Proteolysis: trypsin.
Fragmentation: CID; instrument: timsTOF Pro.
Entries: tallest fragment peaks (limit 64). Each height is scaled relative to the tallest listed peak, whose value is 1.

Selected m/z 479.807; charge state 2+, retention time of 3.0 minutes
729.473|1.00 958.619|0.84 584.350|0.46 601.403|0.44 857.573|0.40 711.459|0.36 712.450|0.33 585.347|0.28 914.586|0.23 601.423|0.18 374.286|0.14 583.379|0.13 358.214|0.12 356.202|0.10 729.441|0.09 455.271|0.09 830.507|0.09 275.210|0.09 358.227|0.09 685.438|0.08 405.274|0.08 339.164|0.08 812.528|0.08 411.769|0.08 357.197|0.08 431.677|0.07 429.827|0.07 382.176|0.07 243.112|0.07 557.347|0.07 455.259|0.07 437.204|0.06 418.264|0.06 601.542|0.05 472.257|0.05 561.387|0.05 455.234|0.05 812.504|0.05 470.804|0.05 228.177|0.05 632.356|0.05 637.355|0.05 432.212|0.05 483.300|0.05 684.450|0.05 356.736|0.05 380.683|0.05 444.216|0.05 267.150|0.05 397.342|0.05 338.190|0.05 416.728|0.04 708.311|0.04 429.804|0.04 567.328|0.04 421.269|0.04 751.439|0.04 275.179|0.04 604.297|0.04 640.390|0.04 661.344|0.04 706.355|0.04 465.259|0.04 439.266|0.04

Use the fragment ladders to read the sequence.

Neutral mass 957.599 Da (precursor m/z 479.807, 2+).

The y ladder begins at 19.018 (water plus a proton) and is read from the C-terminus:
y2 275.210: +256.192 = perhaps K + K
y3 374.286: +99.076 = V
y5 601.403: +227.117 = a gap that may be L/I + N, or Q + V (this step gives no order)
y6 729.473: +128.070 = Q
y7 857.573: +128.100 = K
From the final y ion to the full peptide (MH+): 101.03 = T

b series, read from the N-terminus, beginning at a proton (1.007):
b(n) 358.214: +357.207 = residues not identified by this step
b(n) 472.257: +114.043 = N
b(n) 585.347: +113.090 = L/I
b(n) 812.504: +227.157 = a gap that may be A + R, or K + V (this step gives no order)
Final b -> MH+ less water: 128.09 = K

Across the two ladders, b 812.504 to the complement of y 275.210: 128.10 = K

TKQNIVKK is the matched peptide, and its calculated mass is 957.597 Da. Caveat: nothing in these steps tells L from I.

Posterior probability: 99%
Annotation: y2 (275.210); b3 (358.214); y3 (374.286); b4-NH3 (455.234); internal QNIV (455.271); prec-H2O++ (470.804); b4 (472.257); a5 (557.347); b5-H2O (567.328); b5 (585.347); y5 (601.403); y6-NH3 (712.450); y6 (729.473); b7 (812.504); y7 (857.573); prec (958.619)